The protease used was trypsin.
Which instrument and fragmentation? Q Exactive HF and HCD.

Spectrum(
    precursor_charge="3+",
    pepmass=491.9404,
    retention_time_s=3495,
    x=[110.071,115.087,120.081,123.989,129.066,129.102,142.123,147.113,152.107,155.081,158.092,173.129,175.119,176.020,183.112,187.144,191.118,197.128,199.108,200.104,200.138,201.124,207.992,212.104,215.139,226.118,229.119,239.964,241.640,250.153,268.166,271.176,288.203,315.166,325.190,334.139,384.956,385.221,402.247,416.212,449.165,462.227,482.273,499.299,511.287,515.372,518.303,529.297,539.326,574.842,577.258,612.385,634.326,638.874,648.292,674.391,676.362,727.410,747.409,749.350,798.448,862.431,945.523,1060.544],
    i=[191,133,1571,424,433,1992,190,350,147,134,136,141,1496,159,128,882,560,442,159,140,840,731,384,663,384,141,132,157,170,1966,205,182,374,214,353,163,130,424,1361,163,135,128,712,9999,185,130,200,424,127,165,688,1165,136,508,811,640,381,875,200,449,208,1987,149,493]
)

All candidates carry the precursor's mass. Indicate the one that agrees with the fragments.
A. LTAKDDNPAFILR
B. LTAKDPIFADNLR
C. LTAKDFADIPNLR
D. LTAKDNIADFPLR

C, sequence LTAKDFADIPNLR. Ion types: b and y; matched: 6 for A, 7 for B, 15 for C and 6 for D.

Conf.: almost certain
Ion assignments: 499.299 (y4+), 862.431 (b8+), 250.153 (y4++), 120.081 (imm. F), 175.119 (y1+), 402.247 (y3+), 612.385 (y5+), 187.144 (a2+), 727.410 (y6+), 200.138 (int. AK), 201.124 (int. DI-CO), 482.273 (y4-NH3+), 212.104 (int. PN), 1060.544 (y9+), 197.128 (b2-H2O+), 529.297 (b5+), 385.221 (y3-NH3+), 215.139 (b2+), 676.362 (b6+), 288.203 (y2+), 325.190 (int. IPN), 315.166 (int. AKD), 798.448 (y7+), 268.166 (b3-H2O+), 747.409 (b7+), 511.287 (b5-H2O+), 271.176 (y2-NH3+), 241.640 (y4-NH3++), 416.212 (int. TAKD), 334.139 (int. DFA), 945.523 (y8+), 158.092 (y1-NH3+), 449.165 (int. DFAD), 229.119 (int. DI)